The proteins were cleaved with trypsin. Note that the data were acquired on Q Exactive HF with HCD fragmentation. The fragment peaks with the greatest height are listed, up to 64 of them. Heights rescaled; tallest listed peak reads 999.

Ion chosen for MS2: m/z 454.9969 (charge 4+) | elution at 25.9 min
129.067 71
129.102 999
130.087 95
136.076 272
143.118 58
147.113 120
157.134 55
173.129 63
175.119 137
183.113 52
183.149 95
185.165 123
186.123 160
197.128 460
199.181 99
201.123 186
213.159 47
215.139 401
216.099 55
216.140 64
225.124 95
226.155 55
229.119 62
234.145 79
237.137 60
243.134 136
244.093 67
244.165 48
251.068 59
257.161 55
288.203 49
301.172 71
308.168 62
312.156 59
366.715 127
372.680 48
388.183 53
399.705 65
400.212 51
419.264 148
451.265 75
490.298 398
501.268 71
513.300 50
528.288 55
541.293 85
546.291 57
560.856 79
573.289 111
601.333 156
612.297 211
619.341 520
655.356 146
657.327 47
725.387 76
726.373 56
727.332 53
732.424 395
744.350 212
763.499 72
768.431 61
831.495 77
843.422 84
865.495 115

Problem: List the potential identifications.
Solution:
1. ELSGKDINEVIEAGKSK	very high, 99%

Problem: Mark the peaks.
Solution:
129.10,y1-H2O
130.09,y1-NH3
147.11,y1
215.14,a2
216.14,a2 13C
225.12,b2-H2O
234.15,y2
237.14,y5-NH3 2+
243.13,b2
257.16,int AGK
301.17,y6-H2O 2+
312.16,b3-H2O
366.72,y7 2+
388.18,int SGKD
419.26,y4
490.30,y5
601.33,y6-H2O
612.30,b6-H2O
619.34,y6
725.39,b7-H2O
726.37,b7-NH3
732.42,y7
831.50,y8

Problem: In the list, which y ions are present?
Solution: y1, y2, y4, y5, y6, y7 and y8.

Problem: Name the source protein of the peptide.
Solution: Large ribosomal subunit protein P2 (pdam_00016913, A0A3M6UKY9, Pocillopora damicornis), residues 45 to 61.

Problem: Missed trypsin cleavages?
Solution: 2, on the C-terminal side of K5 and K15.

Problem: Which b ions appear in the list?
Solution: b2.